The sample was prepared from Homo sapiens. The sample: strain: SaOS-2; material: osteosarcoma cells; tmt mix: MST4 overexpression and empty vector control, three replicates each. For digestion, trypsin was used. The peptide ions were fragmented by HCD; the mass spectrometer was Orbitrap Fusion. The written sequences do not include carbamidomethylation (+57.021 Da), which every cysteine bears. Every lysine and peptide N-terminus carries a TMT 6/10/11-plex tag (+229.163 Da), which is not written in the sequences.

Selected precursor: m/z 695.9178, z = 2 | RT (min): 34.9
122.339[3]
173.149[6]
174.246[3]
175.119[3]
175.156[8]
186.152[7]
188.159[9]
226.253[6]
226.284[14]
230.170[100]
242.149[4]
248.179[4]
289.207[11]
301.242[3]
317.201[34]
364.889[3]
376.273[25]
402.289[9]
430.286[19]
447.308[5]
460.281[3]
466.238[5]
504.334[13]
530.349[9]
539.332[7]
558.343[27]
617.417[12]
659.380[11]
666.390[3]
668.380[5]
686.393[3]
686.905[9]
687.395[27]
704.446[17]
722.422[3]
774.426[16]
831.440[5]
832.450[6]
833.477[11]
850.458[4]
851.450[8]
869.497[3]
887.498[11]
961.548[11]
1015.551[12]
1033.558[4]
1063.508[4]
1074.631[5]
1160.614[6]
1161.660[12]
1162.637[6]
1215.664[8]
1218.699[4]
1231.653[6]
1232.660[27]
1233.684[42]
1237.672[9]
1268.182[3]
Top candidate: SLQESLQK
Probability correct: 99%
Mods: only the fixed ones; Elemental formula: C55[13C]8H109N13[15N]2O19; Theoretical neutral mass: 1389.8233 Da; Precursor error: -1.6 ppm; Explained intensity: 59%; Bonds covered: 7 of 7; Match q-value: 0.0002; Organism: Homo sapiens; Observed mass: 1389.821 Da
Identified fragments:
122.339[3] n/a
173.149[6] n/a
174.246[3] n/a
175.119[3] n/a
175.156[8] n/a
186.152[7] n/a
188.159[9] n/a
226.253[6] n/a
226.284[14] n/a
230.170[100] whole tag
242.149[4] internal LQ
248.179[4] n/a
289.207[11] a1
301.242[3] n/a
317.201[34] b1
364.889[3] n/a
376.273[25] y1
402.289[9] a2
430.286[19] b2
447.308[5] n/a
460.281[3] n/a
466.238[5] n/a
504.334[13] y2
530.349[9] a3
539.332[7] n/a
558.343[27] b3
617.417[12] y3
659.380[11] n/a
666.390[3] n/a
668.380[5] n/a
686.393[3] n/a
686.905[9] p-H2O^2
687.395[27] b4
704.446[17] y4
722.422[3] n/a
774.426[16] b5
831.440[5] n/a
832.450[6] n/a
833.477[11] y5
850.458[4] n/a
851.450[8] n/a
869.497[3] b6-H2O
887.498[11] b6
961.548[11] y6
1015.551[12] b7
1033.558[4] n/a
1063.508[4] n/a
1074.631[5] y7
1160.614[6] n/a
1161.660[12] n/a
1162.637[6] n/a
1215.664[8] n/a
1218.699[4] n/a
1231.653[6] n/a
1232.660[27] n/a
1233.684[42] n/a
1237.672[9] n/a
1268.182[3] n/a